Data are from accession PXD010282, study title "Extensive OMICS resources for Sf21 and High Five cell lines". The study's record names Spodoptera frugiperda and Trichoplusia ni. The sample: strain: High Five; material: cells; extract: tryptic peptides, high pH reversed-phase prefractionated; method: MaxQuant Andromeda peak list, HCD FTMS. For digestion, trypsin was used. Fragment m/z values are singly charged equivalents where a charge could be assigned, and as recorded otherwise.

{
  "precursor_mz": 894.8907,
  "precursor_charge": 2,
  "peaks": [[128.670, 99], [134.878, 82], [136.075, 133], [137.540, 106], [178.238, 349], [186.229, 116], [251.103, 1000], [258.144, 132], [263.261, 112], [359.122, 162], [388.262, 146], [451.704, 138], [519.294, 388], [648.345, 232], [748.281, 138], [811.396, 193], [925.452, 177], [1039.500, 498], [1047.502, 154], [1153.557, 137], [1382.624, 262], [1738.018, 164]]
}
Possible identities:
#1 DYQDDINNYEMLQK: 99%
Mods: none; Source protein: RNA-binding protein 25 (LOC113506776, A0A7E5WX46); Taxon: Trichoplusia ni; Measured neutral mass: 1787.767 Da
Fragment annotation: imm. Y at 136.08 | a2 at 251.10 | y2-NH3 at 258.14 | internal-QDD at 359.12 | y3 at 388.26 | y4 at 519.29 | y5 at 648.35 | y6 at 811.40 | y7 at 925.45 | y8 at 1039.50 | y11 at 1382.62